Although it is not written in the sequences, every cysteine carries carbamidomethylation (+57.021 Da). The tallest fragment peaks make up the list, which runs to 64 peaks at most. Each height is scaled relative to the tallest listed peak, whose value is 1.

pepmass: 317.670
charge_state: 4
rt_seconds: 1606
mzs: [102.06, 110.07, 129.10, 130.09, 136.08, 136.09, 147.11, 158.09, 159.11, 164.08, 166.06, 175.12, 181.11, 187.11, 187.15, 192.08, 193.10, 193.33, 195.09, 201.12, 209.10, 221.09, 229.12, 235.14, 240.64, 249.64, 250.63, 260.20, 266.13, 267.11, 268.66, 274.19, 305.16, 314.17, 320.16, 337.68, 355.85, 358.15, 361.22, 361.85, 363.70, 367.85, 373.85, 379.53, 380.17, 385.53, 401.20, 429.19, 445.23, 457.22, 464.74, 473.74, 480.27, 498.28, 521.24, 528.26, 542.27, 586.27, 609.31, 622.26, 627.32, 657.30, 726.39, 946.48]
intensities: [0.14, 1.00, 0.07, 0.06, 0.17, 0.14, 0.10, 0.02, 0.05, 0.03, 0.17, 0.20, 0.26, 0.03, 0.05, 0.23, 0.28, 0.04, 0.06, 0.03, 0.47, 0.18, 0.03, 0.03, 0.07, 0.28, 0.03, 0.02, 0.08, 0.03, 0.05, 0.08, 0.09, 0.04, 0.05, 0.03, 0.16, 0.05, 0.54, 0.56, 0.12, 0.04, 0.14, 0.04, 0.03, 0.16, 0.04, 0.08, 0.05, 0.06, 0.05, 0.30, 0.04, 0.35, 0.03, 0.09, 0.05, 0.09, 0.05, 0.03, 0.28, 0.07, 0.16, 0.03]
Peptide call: IAHGYVEHSVR [0.99]
Chemical formula: C56H86N18O16 | Calculated mass: 1266.6469 Da | Matched intensity: 78% | Protein's organism: Homo sapiens | Residues the ladder does not order: none
Fragment matches: imm(E) at 102.06, imm(H) at 110.07, imm(Y) at 136.08, y1-NH3+ at 158.09, SV-CO internal at 159.11, y1+ at 175.12, AH-CO internal at 181.11, SV internal at 187.11, GY-CO internal at 193.10, HG internal at 195.09, VE-CO internal at 201.12, AH internal at 209.10, GY internal at 221.09, VE internal at 229.12, y4-H2O++ at 240.64, y4++ at 249.64, AHG internal at 266.13, EH internal at 267.11, y2+ at 274.19, y5-H2O++ at 305.16, y5++ at 314.17, GYV internal at 320.16, HGY internal at 358.15, y3+ at 361.22, y9+++ at 361.85, y6++ at 363.70, y10+++ at 385.53, AHGY internal at 429.19, y7++ at 445.23, HGYV internal at 457.22, y8-H2O++ at 464.74, y8++ at 473.74, y4-H2O+ at 480.27, y4+ at 498.28, b5+ at 542.27, y5-H2O+ at 609.31, y5+ at 627.32, y6+ at 726.39, y8+ at 946.48

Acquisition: Sample species: Homo sapiens. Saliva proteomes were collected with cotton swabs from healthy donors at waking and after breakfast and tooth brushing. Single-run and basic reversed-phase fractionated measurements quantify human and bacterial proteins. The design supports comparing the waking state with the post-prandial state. The sample: material: saliva; clinical group: healthy. Dissociation method: HCD.